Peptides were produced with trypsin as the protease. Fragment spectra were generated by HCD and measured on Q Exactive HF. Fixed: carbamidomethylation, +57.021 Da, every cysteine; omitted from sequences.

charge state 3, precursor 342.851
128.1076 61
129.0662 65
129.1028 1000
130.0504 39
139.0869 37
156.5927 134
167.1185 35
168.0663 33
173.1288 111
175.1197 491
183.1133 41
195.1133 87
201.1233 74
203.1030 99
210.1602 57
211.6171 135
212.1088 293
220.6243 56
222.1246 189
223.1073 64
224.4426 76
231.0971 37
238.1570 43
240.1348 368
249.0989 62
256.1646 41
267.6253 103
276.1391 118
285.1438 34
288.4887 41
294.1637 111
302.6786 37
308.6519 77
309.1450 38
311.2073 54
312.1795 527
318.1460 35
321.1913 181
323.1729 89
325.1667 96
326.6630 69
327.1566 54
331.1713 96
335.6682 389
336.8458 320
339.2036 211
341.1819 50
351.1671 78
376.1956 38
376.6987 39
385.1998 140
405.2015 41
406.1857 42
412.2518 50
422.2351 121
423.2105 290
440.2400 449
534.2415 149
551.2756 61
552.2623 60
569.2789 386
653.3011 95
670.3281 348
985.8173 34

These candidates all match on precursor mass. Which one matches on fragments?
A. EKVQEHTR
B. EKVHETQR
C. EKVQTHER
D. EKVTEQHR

D: EKVTEQHR.

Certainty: 99%
Assigned peaks: 312.1795 = y2, 175.1197 = y1, 440.2400 = y3, 335.6682 = y5^2, 569.2789 = y4, 240.1348 = b2-18, 670.3281 = y5, 336.8458 = prec-18^3, 212.1088 = y3-17^2, 423.2105 = y3-17, 339.2036 = b3-18, 385.1998 = y6^2, 156.5927 = y2^2, 276.1391 = y4-18^2, 173.1288 = internal VT-28, 203.1030 = internal TE-28, 653.3011 = y5-17, 201.1233 = internal VT, 326.6630 = y5-18^2, 551.2756 = y4-18, 552.2623 = y4-17, 220.6243 = y3^2, 327.1566 = y5-17^2, 183.1133 = internal VT-18, 376.1956 = y6-18^2, 231.0971 = internal TE, 285.1438 = y4^2